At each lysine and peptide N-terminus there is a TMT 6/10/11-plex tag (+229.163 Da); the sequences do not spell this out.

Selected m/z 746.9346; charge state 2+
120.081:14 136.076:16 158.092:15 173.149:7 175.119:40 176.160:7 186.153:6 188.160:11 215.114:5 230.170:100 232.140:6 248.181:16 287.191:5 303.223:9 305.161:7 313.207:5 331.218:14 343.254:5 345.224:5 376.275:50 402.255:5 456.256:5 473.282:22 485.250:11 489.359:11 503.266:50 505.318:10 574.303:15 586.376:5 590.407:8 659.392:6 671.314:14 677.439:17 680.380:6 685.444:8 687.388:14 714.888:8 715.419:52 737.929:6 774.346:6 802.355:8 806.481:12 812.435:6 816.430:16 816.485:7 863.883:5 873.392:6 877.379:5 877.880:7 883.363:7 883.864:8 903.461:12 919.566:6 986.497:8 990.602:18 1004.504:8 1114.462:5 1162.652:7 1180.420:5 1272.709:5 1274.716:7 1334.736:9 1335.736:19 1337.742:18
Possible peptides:
#1 TGDALESTIK | 99%
Modifications: only the fixed ones; Error: -0.2 ppm; Backbone bonds with an ion: 8 of 9; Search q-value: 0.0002; Protein's organism: Drosophila melanogaster; Measured neutral mass: 1491.855 Da
Annotated peaks: 376.275 -> y1 +K | 489.359 -> y2 +I | 590.407 -> y3 +T | 677.439 -> y4 +S | 806.481 -> y5 +E | 919.566 -> y6 +L | 990.602 -> y7 +A | 1162.652 -> y9 +GD | 331.218 -> b1 +T | 503.266 -> b3 +GD | 574.303 -> b4 +A | 687.388 -> b5 +L | 816.430 -> b6 +E | 903.461 -> b7 +S | 1004.504 -> b8 +T | 485.250 -> b3-H2O | 986.497 -> b8-H2O | 303.223 -> a1 | 659.392 -> a5 | 737.929 -> prec-H2O 2+ | 230.170 -> tag ion

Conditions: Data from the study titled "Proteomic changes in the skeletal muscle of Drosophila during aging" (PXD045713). The sample was obtained from Drosophila melanogaster. Conditions of this sample: run type: fraction series; strain: w1118; material: thorax (skeletal muscle), male; mixed conditions: age 1 week and 8 weeks; fraction: 11. Proteins were digested with trypsin. Mass spectrometer Orbitrap Fusion, fragmentation HCD.